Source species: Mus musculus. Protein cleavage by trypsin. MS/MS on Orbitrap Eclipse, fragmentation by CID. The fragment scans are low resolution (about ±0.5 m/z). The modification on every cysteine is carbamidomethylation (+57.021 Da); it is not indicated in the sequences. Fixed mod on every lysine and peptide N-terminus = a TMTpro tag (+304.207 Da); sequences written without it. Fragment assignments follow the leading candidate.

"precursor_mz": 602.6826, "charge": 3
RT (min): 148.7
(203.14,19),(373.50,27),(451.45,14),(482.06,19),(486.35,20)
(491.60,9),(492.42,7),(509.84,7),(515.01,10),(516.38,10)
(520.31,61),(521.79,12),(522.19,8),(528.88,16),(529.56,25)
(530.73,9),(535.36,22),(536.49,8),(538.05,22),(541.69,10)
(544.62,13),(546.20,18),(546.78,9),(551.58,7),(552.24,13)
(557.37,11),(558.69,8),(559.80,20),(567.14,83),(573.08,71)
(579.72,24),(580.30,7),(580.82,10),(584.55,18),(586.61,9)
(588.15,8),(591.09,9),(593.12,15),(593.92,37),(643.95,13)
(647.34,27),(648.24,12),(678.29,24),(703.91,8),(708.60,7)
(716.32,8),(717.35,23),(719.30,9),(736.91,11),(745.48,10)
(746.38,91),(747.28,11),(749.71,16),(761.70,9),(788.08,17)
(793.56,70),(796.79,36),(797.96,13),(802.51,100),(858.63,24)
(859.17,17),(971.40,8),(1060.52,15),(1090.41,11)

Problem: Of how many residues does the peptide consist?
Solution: The peptide has 15 residues.

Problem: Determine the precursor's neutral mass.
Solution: 1805.026 Da. Working: subtract the proton mass 1.00728 from the m/z, then multiply by 3.

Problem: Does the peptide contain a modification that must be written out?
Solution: No modification to report.

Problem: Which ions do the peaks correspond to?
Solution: y2 +LA 203.14; y5 +FGI 520.31; y11 1060.52; b3 +QVD 647.34; b7^2+ 529.56; b10^2+ +TGA 643.95; b11^2+ +F 717.35; b13^2+ +GI 802.51; b14^2+ +L 859.17; b11-H2O^2+ 708.60; b12-H2O^2+ 736.91; b13-H2O^2+ 793.56; b4 or b12^2+ 746.38; b3 M+1 648.24

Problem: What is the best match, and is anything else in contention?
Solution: QVDVPTLTGAFGILA
Reliability: 0.99

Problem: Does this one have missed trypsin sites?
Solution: Count: 0.

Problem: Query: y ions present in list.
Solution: y2, y5 and y11.

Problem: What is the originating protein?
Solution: ATP synthase F(1) complex subunit delta, mitochondrial (Atp5f1d, Q9D3D9), residues 57 to 71.